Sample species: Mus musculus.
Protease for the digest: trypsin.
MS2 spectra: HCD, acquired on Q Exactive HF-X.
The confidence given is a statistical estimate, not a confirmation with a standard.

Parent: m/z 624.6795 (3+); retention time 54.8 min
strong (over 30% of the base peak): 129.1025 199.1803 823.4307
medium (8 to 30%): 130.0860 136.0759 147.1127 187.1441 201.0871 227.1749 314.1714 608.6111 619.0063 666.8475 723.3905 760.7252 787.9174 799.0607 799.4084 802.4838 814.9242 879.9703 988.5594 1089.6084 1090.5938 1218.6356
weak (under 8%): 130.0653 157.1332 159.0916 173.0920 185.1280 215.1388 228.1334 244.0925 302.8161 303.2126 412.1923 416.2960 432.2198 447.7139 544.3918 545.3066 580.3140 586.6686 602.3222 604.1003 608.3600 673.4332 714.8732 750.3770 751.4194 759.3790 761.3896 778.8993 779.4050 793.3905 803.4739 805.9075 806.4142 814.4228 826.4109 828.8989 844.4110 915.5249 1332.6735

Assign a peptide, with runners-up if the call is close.
IIAELNETWEEKLRK (almost certain, 99%)

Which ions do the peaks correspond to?
y1-H2O (129.1025), y1-NH3 (130.0860), y1 (147.1127), internal IA-CO (157.1332), immonium W (159.0916), internal AE-CO (173.0920), internal IA (185.1280), a2 (199.1803), internal AE (201.0871), b2 (227.1749), internal LN (228.1334), internal NE (244.0925), y2 (303.2126), internal IAE (314.1714), y3 (416.2960), y4 (544.3918), y8++ (545.3066), precursor-NH3+++ (619.0063), y10++ (666.8475), y5 (673.4332), y11-NH3++ (714.8732), y11++ (723.3905), y12-H2O++ (778.8993), y12-NH3++ (779.4050), y12++ (787.9174), y6 (802.4838), y13-H2O++ (814.4228), y13-NH3++ (814.9242), y13++ (823.4307), y14++ (879.9703), y7 (988.5594), y8 (1089.6084), y9 (1218.6356), y10 (1332.6735)

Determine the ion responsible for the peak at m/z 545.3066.
The annotation at m/z 545.3066 is y8++, which stands for the last 8 residues (TWEEKLRK), charge 2+.

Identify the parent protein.
Kinesin-like protein KIF1C (Kif1c, O35071), residues 450 to 464; number of other genes with the same peptide: 1.

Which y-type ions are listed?
y1, y2, y3, y4, y5, y6, y7, y8, y9, y10, y11, y12, y13 and y14.

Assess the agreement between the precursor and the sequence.
Since the calculated m/z is 624.6790, the error works out to +0.8 ppm.